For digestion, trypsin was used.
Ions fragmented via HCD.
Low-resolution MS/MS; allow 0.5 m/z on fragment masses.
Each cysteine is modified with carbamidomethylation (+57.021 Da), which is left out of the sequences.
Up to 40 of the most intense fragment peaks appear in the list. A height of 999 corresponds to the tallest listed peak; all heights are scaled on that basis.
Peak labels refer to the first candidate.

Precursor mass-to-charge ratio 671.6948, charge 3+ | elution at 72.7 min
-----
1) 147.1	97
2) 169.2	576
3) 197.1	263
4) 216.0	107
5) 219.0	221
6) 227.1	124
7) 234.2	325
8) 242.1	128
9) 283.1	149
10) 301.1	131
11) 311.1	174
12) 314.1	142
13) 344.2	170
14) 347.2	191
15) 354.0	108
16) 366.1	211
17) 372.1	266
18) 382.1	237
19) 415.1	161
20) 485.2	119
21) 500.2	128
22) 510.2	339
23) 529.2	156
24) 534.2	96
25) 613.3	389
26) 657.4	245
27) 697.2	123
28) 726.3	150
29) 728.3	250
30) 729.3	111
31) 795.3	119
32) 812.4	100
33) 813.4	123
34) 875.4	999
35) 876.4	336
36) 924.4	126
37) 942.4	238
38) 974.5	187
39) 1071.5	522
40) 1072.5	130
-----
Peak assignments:
875.4,y_7
1071.5,y_9
613.3,b_6
510.2,y_4
876.4,y_7 iso1
234.2,y_2
728.3,y_6
657.4,y_5
942.4,b_9
347.2,y_3
974.5,y_8
726.3,b_7
1072.5,y_9 iso1
242.1,b_2
813.4,b_8
485.2,b_4
795.3,b_8-H2O
729.3,y_6 iso1
216.0,y_2-H2O
147.1,y_1
Candidate sequences:
1. LKNEGAISEPVFAFYLSK (moderate)
2. LKNEGALSEPVFAFYLSK (very weak)
Mass alone cannot separate the I and L versions.
Measured neutral mass: 2012.063 Da